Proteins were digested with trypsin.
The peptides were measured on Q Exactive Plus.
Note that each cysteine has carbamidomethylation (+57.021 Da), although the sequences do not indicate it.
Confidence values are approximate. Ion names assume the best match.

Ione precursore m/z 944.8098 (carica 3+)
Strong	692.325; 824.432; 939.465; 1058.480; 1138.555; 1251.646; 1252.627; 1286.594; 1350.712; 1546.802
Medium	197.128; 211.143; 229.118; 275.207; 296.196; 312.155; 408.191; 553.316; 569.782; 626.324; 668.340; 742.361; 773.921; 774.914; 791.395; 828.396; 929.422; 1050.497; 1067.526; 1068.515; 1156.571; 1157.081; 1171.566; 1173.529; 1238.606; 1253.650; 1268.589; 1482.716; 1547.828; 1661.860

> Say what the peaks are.
275.207 y2 +KK, 553.316 y4 +MF, 668.340 y5 +D, 824.432 y7 +GV, 939.465 y8 +D, 1067.526 y9 +Q, 1138.555 y10 +A, 569.782 y10 2+, 1251.646 y11 +I, 626.324 y11 2+, 1350.712 y12 +V, 773.921 y14 2+ +PV, 1661.860 y15 +D, 1156.571 y21 2+, 211.143 b2 +IP, 828.396 b7, 1058.480 b9 +TE, 1171.566 b10 +I, 1286.594 b11 +D, 1482.716 b13 +PV, 1050.497 y9-NH3, 1268.589 b11-H2O, 197.128 int(PV), 229.118 int(ID), 296.196 int(PVV), 312.155 int(DPV), 408.191 int(PFY), 1157.081 y21 2+ isotope

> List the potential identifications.
IPFYGSYTEIDPVVIAQDGVDMFKK
Confidence: confident, 98%
Next best: none close

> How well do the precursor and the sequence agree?
The theoretical value, m/z 944.8103, yields a relative error of -0.6 ppm.

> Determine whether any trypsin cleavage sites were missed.
n = 1; after K24.

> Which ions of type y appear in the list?
y2, y4, y5, y7, y8, y9, y10, y11, y12, y14, y15 and y21.

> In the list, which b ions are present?
b2, b7, b9, b10, b11 and b13.